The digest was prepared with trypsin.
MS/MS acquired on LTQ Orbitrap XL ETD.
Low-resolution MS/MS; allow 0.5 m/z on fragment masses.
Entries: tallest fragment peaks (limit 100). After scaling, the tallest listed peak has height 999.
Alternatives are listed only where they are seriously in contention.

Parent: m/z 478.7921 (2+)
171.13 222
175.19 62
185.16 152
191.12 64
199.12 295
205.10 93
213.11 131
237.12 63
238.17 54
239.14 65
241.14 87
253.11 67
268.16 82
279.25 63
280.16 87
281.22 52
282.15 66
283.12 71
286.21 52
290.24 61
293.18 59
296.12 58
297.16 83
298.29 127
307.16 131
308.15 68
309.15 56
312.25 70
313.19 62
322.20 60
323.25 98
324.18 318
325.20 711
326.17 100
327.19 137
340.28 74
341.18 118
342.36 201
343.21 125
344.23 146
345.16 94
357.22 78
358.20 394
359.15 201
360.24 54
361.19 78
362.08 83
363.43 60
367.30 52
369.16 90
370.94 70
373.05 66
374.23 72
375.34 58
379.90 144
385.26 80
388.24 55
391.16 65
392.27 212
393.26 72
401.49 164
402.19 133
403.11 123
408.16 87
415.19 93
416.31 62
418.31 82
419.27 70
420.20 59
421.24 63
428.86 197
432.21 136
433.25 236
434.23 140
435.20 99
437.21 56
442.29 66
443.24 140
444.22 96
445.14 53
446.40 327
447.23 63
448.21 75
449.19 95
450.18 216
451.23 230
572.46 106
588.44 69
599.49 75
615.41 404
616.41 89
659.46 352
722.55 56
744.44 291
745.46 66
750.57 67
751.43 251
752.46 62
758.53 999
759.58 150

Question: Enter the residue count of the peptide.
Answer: The peptide has 9 residues.

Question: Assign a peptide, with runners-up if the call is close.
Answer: VVVSTLPNK
Estimated probability: 95%

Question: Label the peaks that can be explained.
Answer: a2 at 171.13; b2 at 199.12; b3-H2O at 280.16; b3 at 298.29; y3-NH3 at 341.18; y3 at 358.20; b4-H2O at 367.30; y7^2 at 379.90; b4 at 385.26; y5 at 572.46; b6 at 599.49; y6 at 659.46; y7 at 758.53; y7 isotope at 759.58

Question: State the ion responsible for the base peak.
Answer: The signal at m/z 758.53 corresponds to y7, namely the last 7 residues (VSTLPNK), charge 1+.